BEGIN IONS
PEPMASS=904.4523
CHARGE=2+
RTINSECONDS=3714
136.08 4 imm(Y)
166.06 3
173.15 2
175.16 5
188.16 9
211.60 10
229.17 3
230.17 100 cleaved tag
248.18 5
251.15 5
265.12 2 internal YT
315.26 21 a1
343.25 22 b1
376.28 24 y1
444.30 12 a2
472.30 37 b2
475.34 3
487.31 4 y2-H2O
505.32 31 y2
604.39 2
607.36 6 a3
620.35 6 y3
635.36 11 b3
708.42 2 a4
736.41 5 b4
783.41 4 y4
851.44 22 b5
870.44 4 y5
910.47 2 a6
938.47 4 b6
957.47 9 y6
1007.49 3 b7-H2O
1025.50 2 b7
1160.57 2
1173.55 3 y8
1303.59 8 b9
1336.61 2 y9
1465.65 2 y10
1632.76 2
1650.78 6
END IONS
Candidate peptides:
#1 [+229.1629]-LEYTDSSYDEK[+229.1629]: high
PTMs: a TMT 6/10/11-plex tag on the N-terminus and a TMT 6/10/11-plex tag on K11 | Calculated monoisotopic mass: 1806.8929 Da | Mass error: -1.6 ppm | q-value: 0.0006 | Protein match: Glutathione S-transferase Mu 1 (Gstm1, P10649) | Species: Mus musculus | Order taken from the database: none

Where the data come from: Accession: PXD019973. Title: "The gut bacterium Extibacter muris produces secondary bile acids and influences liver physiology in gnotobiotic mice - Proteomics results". Sample origin: Mus musculus. Sample details: material: liver. Proteolytic enzyme: trypsin. Instrument used: Q Exactive HF.